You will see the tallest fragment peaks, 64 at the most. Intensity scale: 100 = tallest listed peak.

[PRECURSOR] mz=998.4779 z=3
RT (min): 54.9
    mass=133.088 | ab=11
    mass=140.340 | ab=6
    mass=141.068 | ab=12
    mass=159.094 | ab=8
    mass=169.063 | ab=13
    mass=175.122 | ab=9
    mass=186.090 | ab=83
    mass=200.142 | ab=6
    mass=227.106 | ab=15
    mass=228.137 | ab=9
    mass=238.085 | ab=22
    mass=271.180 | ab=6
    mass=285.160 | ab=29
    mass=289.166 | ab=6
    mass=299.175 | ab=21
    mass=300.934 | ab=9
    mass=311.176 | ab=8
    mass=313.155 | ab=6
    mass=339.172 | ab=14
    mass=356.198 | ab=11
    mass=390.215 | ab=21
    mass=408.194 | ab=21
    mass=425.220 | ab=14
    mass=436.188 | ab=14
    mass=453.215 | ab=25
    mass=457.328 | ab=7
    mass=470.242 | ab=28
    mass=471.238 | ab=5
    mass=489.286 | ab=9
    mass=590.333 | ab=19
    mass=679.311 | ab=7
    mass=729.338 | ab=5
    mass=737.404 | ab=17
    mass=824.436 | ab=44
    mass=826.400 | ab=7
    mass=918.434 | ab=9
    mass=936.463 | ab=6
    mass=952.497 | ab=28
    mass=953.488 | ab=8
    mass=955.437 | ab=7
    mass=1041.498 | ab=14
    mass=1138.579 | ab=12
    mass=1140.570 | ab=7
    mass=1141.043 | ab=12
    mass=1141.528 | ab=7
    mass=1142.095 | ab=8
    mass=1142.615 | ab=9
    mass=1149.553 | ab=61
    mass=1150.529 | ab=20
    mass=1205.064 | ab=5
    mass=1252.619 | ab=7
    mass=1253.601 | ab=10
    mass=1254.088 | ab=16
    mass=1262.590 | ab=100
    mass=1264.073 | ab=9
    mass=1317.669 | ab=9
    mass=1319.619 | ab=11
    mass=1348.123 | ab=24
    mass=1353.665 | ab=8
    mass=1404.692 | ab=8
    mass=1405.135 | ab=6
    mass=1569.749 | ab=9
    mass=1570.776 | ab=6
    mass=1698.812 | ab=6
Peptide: ANLGNPEPFFAHESETNWQSFTVTNR (prob. 0.99)
Formula: C133H189N37O43
Error: +12.6 ppm
Matched intensity: 73%
Species: Carnobacterium maltaromaticum
Measured neutral mass: 2992.412 Da
Peak identities:
159.094	imm. W
169.063	b2-NH3
175.122	y1
186.090	b2
200.142	internal NL-CO
227.106	internal PE
228.137	internal NL
271.180	a3
285.160	internal NLG
289.166	y2
299.175	b3
339.172	b4-NH3
356.198	b4
390.215	y3
453.215	b5-NH3
470.242	b5
489.286	y4
590.333	y5
679.311	b7-NH3
737.404	y6
824.436	y7
918.434	y15++
952.497	y8
1138.579	y9
1140.570	b11-H2O
1141.043	y19-NH3++
1149.553	y19++
1205.064	y20-H2O++
1252.619	y10
1253.601	y21-H2O++
1254.088	y21-NH3++
1262.590	y21++
1319.619	y22++
1348.123	y23++
1353.665	y11
1569.749	y13

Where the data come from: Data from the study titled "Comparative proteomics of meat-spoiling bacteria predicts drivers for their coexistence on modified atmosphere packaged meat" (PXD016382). Sample details: material: bacterial cells; medium: meat simulation medium; time: exponential growth phase. Proteins were proteolysed with trypsin. Mass spectrometer Q Exactive HF-X, fragmentation HCD.